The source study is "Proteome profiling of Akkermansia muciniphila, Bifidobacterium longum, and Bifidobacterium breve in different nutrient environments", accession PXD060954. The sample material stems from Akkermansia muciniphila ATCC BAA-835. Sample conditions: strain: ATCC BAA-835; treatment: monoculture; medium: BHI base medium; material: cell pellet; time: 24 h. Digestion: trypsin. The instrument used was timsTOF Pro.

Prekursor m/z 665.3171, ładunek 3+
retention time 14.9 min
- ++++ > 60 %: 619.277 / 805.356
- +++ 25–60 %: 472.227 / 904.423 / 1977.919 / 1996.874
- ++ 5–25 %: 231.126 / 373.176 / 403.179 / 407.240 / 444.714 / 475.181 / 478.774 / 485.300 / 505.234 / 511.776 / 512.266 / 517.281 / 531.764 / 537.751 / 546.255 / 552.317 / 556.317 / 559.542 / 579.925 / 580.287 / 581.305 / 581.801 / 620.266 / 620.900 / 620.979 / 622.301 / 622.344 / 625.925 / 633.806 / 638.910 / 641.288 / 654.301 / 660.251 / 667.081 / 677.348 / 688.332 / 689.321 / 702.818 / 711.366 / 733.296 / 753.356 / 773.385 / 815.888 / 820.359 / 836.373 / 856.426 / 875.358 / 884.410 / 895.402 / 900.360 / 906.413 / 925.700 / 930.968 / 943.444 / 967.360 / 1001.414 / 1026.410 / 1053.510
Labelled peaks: y7^2+ at 403.179, b10^2+ at 472.227, y5 at 505.234, y6 at 619.277, b13^2+ at 688.332, y7 at 805.356, y8 at 904.423, b10 at 943.444
Best hit: KVADVSGDNGFVWNGGTDR [0.90]
PTMs: none; Chemical formula: C85H128N26O30; Monoisotopic mass: 1992.9290 Da; Mass error: +0.3 ppm; Explained intensity: 31%; Backbone bonds with an ion: 5 of 18; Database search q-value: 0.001; Protein's organism: Akkermansia muciniphila; Peptide ends: one end was not made by the enzyme; Order not fixed by the main ion series: K1-G10, G15-R19